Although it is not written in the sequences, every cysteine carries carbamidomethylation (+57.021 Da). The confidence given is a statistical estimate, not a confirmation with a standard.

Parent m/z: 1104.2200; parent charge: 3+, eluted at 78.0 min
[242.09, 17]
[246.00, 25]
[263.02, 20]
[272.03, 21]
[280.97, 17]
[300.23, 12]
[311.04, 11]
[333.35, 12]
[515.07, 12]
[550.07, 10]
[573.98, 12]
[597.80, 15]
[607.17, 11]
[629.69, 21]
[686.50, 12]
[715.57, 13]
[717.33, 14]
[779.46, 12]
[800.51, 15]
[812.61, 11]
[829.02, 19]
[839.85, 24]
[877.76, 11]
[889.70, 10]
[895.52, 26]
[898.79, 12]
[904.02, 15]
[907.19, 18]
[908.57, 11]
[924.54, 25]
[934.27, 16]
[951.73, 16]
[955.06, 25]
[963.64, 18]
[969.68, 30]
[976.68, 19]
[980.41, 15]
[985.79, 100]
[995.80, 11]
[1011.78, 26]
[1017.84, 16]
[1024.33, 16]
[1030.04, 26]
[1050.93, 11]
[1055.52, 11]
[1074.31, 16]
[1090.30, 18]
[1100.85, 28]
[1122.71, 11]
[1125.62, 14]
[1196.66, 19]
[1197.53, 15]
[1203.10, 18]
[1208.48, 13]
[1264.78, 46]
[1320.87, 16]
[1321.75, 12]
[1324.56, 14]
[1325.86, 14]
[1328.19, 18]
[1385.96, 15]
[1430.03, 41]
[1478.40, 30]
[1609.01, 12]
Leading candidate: AGIDPSEIDYINAHGTSTPLGDELELKAVER
Certainty: 0.90
Other possibilities: none found
Molecular formula: C143H228N38O52; Monoisotopic mass: 3309.6365 Da; Error: +0.5 ppm; Intensity explained: 22%; Cleavages seen: 10 of 30; Measured neutral mass: 3309.638 Da
Assigned peaks:
| m/z | ion |
|---|---|
| 715.57 | y6 |
| 686.50 | y12++ |
| 829.02 | y15++ |
| 976.68 | y18++ |
| 1125.62 | y21++ |
| 1264.78 | y23++ |
| 1385.96 | y25++ |
| 985.79 | y27+++ |
| 242.09 | b3 |
| 1055.52 | b21++ |

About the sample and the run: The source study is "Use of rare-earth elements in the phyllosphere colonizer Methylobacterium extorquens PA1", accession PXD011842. The sample originates from Methylorubrum extorquens PA1. Sample conditions: strain: PA1; material: bacterial cells. The enzyme used for digestion was trypsin. MS instrument: Orbitrap Fusion | fragmentation: HCD. Fragment masses are of low resolution, good to about 0.5 m/z.